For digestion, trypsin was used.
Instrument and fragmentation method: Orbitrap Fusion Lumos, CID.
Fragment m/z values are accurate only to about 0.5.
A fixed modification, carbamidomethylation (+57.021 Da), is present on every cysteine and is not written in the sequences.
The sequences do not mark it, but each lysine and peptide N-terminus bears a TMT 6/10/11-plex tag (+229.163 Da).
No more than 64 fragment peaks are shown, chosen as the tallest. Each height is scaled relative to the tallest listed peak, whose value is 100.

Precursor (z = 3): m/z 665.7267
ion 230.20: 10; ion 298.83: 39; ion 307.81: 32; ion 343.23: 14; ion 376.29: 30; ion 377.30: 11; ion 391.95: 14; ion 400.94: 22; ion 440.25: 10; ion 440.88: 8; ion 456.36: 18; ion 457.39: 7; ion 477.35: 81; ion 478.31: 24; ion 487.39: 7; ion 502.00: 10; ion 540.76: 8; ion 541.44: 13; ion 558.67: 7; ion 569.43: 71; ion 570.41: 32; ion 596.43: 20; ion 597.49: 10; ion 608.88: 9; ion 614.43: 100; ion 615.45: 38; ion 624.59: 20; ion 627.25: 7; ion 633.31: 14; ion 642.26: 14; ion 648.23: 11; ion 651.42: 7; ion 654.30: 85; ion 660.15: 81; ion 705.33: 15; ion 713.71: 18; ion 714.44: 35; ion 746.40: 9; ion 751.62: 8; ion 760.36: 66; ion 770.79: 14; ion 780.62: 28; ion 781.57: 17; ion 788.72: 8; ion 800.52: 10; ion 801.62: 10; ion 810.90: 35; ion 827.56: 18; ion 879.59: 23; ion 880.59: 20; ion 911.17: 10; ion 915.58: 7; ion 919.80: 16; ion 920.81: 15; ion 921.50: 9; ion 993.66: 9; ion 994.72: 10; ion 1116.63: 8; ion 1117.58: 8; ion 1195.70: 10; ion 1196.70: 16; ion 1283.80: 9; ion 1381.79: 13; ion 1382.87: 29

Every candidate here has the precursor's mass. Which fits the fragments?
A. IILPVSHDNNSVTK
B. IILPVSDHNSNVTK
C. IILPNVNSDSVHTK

C, peptide IILPNVNSDSVHTK. In terms of matched b and y ions, the counts are 10 for A, 10 for B and 22 for C.

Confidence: near certain
Ion assignments: y3 = 614.43; y2 = 477.35; b3 = 569.43; b12++ = 760.36; y3 M+1 = 615.45; b13++ = 810.90; b3 M+1 = 570.41; y3++ = 307.81; y1 = 376.29; b5 = 780.62; y2 M+1 = 478.31; b6 = 879.59; y5++ = 400.94; y3-H2O = 596.43; b2 = 456.36; b5 M+1 = 781.57; y12++ = 770.79; b1 = 343.23; b11 = 1381.79; a3 = 541.44; y1 M+1 = 377.30; b13-H2O++ = 801.62; y7++ = 502.00; y5 = 800.52; y3-H2O M+1 = 597.49; b9 = 1195.70; b7 = 993.66; b8++ = 540.76; y8 = 1116.63; b2 M+1 = 457.39; y6 = 915.58; y8++ = 558.67